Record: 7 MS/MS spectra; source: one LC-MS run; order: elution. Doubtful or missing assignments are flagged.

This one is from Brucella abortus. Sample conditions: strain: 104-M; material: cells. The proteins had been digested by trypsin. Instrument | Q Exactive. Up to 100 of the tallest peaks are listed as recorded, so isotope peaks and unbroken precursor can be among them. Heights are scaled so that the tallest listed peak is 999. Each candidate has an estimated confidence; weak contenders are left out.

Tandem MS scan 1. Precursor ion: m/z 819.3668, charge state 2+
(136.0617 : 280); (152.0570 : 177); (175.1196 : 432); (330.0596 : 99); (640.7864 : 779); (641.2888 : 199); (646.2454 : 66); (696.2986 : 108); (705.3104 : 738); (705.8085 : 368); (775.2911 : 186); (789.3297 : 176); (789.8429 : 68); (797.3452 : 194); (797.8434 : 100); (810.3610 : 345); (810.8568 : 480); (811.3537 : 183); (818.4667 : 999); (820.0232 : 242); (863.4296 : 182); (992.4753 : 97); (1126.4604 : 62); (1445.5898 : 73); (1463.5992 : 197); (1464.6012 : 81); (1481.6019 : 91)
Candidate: unknown

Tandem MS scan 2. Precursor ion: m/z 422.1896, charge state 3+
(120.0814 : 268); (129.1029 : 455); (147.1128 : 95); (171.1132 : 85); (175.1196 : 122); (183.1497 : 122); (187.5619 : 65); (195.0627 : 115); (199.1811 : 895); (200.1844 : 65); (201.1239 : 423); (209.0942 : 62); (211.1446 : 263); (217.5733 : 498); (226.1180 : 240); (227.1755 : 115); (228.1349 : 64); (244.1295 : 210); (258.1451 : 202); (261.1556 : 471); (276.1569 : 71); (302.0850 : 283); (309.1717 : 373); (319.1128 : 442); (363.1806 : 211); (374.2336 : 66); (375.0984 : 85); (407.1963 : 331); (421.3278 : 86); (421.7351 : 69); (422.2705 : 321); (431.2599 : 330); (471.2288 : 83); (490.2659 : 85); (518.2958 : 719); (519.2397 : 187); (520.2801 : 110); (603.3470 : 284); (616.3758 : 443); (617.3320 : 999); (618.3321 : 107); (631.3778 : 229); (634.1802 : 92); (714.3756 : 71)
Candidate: not identified

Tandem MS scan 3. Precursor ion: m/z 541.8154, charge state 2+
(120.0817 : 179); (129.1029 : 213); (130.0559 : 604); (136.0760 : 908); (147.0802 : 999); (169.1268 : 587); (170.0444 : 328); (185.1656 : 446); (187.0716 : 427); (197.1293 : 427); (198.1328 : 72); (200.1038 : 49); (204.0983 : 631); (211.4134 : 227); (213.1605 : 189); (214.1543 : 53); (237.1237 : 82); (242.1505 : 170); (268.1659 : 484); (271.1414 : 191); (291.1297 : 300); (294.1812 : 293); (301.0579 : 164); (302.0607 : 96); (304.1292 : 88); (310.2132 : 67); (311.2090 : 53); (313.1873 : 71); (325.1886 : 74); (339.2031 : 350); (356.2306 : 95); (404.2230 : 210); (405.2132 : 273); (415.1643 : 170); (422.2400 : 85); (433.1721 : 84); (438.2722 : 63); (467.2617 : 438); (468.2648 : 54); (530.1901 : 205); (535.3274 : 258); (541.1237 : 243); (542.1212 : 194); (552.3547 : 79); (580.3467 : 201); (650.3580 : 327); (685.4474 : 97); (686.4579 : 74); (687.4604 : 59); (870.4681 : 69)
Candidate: none found

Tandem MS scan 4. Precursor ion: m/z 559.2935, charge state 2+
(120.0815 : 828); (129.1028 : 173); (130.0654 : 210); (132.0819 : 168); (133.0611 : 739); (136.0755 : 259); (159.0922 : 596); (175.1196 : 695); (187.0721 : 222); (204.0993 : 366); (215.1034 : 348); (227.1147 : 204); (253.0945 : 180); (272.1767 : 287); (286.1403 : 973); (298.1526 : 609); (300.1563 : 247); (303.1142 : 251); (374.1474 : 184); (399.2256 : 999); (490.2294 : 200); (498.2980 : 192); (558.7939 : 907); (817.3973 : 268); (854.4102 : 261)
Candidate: no confident match

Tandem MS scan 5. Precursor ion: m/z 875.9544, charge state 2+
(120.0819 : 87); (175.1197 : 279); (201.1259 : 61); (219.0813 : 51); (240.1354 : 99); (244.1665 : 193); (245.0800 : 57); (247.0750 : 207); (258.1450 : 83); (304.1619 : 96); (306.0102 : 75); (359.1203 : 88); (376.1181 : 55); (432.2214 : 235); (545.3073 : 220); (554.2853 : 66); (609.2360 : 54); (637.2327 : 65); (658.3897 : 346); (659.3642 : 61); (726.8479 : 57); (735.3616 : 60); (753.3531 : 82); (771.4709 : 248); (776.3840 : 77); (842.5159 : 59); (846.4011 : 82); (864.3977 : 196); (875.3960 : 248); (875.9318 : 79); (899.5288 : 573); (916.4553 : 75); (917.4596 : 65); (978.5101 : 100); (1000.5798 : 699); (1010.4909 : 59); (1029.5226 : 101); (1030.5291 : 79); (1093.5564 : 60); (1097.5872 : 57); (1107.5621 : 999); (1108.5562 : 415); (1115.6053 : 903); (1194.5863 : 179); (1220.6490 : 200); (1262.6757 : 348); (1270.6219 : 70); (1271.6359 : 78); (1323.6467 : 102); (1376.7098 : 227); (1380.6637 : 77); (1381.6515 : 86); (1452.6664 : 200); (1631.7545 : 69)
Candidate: GSILC[Carbamidomethyl]LPSGIHGWEPK
Confidence: highly likely
Fragment annotation: 1107.56 (y10); 1108.56 (y10 isotope); 1220.65 (y11); 244.17 (y2); 240.14 (b3-H2O); 258.15 (b3); 1380.66 (y12); 554.29 (y10 2+); 735.36 (y6-H2O); 1010.49 (y9)
Apparently also in the isolation window: MDENFDTGAILLQER, charge 2, m/z 876.42; its peaks: 175.12 (y1); 247.08 (b2); 304.16 (y2); 376.12 (b3); 432.22 (y3); 545.31 (y4); 637.23 (b5); 658.39 (y5); 771.47 (y6); 842.52 (y7); 899.53 (y8); 1000.58 (y9); 1115.61 (y10); 1262.68 (y11)

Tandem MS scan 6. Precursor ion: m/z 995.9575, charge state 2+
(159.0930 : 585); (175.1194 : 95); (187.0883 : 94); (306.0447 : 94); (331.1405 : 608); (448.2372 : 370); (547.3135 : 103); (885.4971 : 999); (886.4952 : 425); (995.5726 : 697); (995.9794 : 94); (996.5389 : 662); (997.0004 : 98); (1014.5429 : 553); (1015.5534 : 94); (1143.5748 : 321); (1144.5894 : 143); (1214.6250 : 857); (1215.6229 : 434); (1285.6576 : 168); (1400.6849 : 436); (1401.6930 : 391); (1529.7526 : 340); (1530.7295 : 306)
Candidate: no reliable match
Part of the spectrum fits: SGWMENAAEEPQLVAAMR, charge 2, m/z 995.47; its peaks: 175.12 (y1); 331.14 (b3); 448.24 (y4); 885.50 (y8); 1014.54 (y9); 1143.57 (y10); 1214.63 (y11); 1285.66 (y12)

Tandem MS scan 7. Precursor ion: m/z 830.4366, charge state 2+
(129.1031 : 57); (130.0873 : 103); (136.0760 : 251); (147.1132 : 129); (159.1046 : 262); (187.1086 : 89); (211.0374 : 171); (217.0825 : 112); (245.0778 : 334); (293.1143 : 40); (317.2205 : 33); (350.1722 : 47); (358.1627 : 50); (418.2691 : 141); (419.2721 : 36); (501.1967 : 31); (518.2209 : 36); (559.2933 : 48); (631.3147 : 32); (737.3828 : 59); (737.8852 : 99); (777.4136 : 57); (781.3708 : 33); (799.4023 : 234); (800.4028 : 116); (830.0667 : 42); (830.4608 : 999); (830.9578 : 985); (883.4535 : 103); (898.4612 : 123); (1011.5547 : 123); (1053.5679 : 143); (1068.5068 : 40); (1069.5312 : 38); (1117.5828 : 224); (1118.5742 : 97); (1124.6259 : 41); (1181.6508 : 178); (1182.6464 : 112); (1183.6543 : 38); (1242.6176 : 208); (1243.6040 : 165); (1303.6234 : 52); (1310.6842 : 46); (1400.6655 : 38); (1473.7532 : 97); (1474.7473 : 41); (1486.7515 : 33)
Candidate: no reliable match